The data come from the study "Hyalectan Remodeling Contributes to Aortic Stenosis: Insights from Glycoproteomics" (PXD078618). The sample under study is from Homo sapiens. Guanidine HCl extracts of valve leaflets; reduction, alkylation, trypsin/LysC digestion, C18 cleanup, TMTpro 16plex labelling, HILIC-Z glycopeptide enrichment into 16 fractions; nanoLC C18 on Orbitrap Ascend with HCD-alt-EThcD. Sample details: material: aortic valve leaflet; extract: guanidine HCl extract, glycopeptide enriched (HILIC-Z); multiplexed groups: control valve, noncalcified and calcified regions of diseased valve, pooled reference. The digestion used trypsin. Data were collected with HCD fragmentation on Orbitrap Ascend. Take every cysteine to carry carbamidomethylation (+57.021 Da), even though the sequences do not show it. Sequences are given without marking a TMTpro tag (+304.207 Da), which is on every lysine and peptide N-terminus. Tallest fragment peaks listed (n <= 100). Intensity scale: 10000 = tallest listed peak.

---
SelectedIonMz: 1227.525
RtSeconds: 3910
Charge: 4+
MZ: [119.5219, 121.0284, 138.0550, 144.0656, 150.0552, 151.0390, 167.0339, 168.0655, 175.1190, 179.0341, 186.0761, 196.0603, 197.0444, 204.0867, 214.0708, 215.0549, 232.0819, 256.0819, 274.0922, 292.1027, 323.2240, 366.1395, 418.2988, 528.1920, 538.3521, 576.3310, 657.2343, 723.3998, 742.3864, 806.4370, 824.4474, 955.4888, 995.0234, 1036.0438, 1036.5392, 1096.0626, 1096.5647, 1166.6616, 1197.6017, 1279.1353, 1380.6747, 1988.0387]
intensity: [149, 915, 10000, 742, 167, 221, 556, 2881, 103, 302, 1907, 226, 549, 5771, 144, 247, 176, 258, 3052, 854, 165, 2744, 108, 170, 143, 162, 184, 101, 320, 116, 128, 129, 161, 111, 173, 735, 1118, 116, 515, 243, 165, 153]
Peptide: LANLTQGEDQYYLR with an N-glycan of about 2919 Da, composition not settled, 90%
Neutral mass: 4906.071 Da
Fragment ions:
* 138.06 = ox HexNAc fragment
* 204.09 = ox HexNAc
* 274.09 = ox NeuAc-H2O
* 168.07 = ox HexNAc-2H2O
* 366.14 = ox HexHexNAc
* 186.08 = ox HexNAc-H2O
* 1096.56 = Y1²⁺ isotope
* 292.10 = ox NeuAc
* 144.07 = ox HexNAc fragment
* 1096.06 = Y1²⁺
* 1197.60 = Y2²⁺
* 742.39 = y5
* 657.23 = ox HexHexNAcNeuAc
* 528.19 = ox Hex2HexNAc
* 1988.04 = Y0
* 418.30 = b1
* 175.12 = y1